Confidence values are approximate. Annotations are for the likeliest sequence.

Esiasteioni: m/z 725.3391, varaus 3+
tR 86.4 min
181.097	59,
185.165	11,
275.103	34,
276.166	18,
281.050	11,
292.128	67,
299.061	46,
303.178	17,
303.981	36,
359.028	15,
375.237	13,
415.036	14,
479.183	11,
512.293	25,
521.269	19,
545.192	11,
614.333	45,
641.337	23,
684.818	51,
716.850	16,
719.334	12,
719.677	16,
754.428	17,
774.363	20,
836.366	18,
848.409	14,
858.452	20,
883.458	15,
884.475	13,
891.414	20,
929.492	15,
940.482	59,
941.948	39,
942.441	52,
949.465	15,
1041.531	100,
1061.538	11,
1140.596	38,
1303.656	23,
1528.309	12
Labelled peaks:
  276.166 y2 +TR
  375.237 y3 +V
  512.293 y4 +H
  641.337 y5 +E
  754.428 y6 +I
  883.458 y7 +E
  940.482 y8 +G
  1041.531 y9 +T
  521.269 y9++
  1140.596 y10 +V
  1303.656 y11 +Y
  716.850 y12++ +E
  774.363 y13++ +D
  891.414 y15++ +SF
  941.948 y16++ +T
  292.128 b2 +YQ
  275.103 b2-NH3
  719.334 p-H2O+++
Top candidate: YQTSFDEYVTGEIEHVTR (0.99)
PTMs: none; Molecular formula: C96H140N24O34; Theoretical neutral mass: 2172.9964 Da; Protein: ATP-dependent 6-phosphofructokinase (pfklb, A0A0R4ID68); Protein positions: 753-770; Taxon: Danio rerio; Precursor neutral mass: 2172.995 Da

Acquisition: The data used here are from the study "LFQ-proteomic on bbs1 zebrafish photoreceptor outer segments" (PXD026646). Derived from Danio rerio. Outer segments isolated from dissected retinae, sucrose gradient enrichment, iST kit digestion (trypsin), iRT spike-in; nanoLC C18 (M-Class) on Q Exactive HF-X, DDA top20 HCD, label-free quantification. Recorded for this sample: material: photoreceptor outer segments (retina); genotype: bbs1 knockout; time: adult, 5 months; extract: sucrose gradient enriched outer segments. Proteins were digested with trypsin. Fragmentation by HCD.